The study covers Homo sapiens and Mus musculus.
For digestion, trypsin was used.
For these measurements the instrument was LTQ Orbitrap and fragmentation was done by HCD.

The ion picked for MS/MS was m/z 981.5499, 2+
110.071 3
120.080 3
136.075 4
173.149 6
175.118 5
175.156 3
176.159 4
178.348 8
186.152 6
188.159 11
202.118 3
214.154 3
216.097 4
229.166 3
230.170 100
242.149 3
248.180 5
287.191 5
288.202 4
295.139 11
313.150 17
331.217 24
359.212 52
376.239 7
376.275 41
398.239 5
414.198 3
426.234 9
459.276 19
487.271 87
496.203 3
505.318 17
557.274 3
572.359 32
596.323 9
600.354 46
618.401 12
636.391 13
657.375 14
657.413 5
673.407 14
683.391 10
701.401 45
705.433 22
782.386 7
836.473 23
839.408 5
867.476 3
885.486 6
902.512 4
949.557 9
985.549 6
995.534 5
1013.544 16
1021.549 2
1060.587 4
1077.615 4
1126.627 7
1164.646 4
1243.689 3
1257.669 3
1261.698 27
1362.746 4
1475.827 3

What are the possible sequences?
(tmt)-EQLTPSQIMSLEK(tmt)
Match confidence: almost certain

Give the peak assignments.
214.15 internal-QL-CO | 216.10 internal-SQ | 230.17 whole tag | 242.15 internal-QL | 295.14 internal-PSQ-H2O | 313.15 internal-PSQ | 331.22 a1 | 359.21 b1 | 376.28 y1 | 414.20 internal-TPSQ | 426.23 internal-PSQI | 459.28 a2 | 487.27 b2 | 505.32 y2 | 557.27 internal-PSQIM | 572.36 a3 | 600.35 b3 | 618.40 y3 | 673.41 a4 | 683.39 b4-H2O | 701.40 b4 | 705.43 y4 | 836.47 y5 | 867.48 b6-H2O | 885.49 b6 | 949.56 y6 | 985.55 a7 | 995.53 b7-H2O | 1013.54 b7 | 1060.59 y7-NH3 | 1077.62 y7 | 1126.63 b8 | 1164.65 y8 | 1243.69 y9-H2O | 1257.67 b9 | 1261.70 y9 | 1362.75 y10 | 1475.83 y11

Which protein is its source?
Transcription factor A, mitochondrial (TFAM, Q00059, Homo sapiens), residues 119 to 131.

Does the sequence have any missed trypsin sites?
The peptide contains none.